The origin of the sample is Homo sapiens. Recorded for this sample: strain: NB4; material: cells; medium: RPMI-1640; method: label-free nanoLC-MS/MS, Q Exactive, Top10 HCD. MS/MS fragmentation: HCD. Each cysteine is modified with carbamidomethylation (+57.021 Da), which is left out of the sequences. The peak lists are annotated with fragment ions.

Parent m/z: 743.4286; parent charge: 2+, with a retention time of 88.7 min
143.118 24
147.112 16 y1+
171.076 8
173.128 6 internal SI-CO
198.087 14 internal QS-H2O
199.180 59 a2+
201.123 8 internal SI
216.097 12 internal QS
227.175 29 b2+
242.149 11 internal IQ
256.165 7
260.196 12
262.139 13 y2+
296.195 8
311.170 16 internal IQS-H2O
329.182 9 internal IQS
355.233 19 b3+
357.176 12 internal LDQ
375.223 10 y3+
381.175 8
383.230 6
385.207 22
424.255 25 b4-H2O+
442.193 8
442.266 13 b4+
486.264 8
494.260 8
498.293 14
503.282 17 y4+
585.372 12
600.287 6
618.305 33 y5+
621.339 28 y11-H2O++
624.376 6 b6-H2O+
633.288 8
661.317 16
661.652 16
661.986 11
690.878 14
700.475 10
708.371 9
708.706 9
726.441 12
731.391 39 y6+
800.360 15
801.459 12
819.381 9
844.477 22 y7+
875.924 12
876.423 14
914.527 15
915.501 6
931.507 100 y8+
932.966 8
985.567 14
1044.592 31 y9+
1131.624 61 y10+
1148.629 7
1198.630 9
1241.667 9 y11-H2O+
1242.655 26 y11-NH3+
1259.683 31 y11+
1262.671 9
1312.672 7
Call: IIQSISLLDQLDK (99%)
Elemental formula: C66H116N16O22
Calculated monoisotopic mass: 1484.8450 Da
Intensity explained: 63%
Bonds covered: 11 of 12
Protein's organism: Homo sapiens
Order not shown by the fragments: none